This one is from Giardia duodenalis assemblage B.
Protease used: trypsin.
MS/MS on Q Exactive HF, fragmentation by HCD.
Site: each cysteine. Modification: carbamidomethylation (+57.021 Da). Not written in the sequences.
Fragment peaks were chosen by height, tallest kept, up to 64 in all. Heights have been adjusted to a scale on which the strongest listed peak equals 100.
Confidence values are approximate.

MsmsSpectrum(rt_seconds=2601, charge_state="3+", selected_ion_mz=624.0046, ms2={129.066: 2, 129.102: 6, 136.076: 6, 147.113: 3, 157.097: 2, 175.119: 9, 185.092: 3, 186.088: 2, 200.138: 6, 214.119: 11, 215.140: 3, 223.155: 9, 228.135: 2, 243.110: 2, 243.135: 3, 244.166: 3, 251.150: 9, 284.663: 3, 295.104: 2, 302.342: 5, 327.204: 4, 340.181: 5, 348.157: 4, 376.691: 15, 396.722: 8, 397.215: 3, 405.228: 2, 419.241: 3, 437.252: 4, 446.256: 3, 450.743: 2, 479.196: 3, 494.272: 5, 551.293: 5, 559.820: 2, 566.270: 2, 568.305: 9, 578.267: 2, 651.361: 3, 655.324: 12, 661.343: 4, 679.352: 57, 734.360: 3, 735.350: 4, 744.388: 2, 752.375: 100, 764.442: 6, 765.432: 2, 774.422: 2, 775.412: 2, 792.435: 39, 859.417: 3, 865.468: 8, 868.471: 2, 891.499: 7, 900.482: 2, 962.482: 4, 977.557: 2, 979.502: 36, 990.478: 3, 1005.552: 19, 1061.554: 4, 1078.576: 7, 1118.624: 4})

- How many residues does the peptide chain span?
  The peptide is 17 residues long.

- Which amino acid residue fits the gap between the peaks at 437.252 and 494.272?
  For a gap of 57.020, the match is glycine (G), with residue mass 57.021.

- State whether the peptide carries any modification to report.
  None.

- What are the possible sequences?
  - HISVGGQIVNIPSYMVR, probability 99%

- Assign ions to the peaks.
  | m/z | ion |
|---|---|
| 129.10 | internal-VG-28 |
| 136.08 | immonium Y |
| 157.10 | internal-VG |
| 175.12 | y1 |
| 185.09 | internal-PS |
| 186.09 | internal-GQ |
| 200.14 | internal-NI-28 |
| 214.12 | internal-VN |
| 223.16 | a2 |
| 228.14 | internal-NI |
| 243.11 | internal-GGQ |
| 251.15 | b2 |
| 327.20 | internal-IVN |
| 340.18 | b7(2+) |
| 348.16 | internal-PSY |
| 376.69 | y6(2+) |
| 396.72 | b8(2+) |
| 405.23 | y3 |
| 419.24 | b4-18 |
| 437.25 | b4 |
| 446.26 | b9(2+) |
| 479.20 | internal-PSYM |
| 494.27 | b5 |
| 551.29 | b6 |
| 559.82 | b11(2+) |
| 578.27 | internal-PSYMV |
| 651.36 | y11-18(2+) |
| 655.32 | y5 |
| 661.34 | b7-18 |
| 679.35 | b7 |
| 734.36 | y6-18 |
| 735.35 | y6-17 |
| 752.38 | y6 |
| 764.44 | a8 |
| 774.42 | b8-18 |
| 775.41 | b8-17 |
| 792.44 | b8 |
| 865.47 | y7 |
| 891.50 | b9 |
| 962.48 | y8-17 |
| 977.56 | a10 |
| 979.50 | y8 |
| 1005.55 | b10 |
| 1061.55 | y9-17 |
| 1078.58 | y9 |
| 1118.62 | b11 |

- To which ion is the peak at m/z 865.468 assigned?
  m/z 865.468 is due to y7, that is, the last 7 residues (IPSYMVR), charge 1+.

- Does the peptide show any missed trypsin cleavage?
  None were missed.

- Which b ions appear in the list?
  b2, b4, b5, b6, b7, b8, b9, b10 and b11.